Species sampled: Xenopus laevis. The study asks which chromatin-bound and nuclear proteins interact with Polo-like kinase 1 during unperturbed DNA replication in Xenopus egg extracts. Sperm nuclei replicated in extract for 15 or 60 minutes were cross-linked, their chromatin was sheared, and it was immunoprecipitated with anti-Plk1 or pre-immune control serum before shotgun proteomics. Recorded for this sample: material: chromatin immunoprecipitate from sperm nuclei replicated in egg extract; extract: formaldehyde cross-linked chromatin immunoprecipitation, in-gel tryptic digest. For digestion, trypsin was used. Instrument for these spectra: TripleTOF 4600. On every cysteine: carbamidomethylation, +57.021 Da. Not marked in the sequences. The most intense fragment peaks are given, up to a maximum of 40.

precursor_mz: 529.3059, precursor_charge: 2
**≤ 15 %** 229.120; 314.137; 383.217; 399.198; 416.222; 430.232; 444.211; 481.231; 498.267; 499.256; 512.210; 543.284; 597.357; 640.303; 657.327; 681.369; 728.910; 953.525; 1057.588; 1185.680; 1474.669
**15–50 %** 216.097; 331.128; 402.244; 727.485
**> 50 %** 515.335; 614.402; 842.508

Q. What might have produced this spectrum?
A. SQDIVIVAGR (0.99)

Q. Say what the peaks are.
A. 216.10 [b2], 229.12 [int(DI)], 331.13 [b3], 402.24 [y4], 444.21 [b4], 515.34 [y5], 543.28 [b5], 614.40 [y6], 727.49 [y7], 842.51 [y8], 953.53 [y9-NH3]

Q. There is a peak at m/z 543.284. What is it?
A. Peak at m/z 543.284, assigned b5: the first 5 residues (SQDIV), charge 1+.

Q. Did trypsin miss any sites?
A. There are none.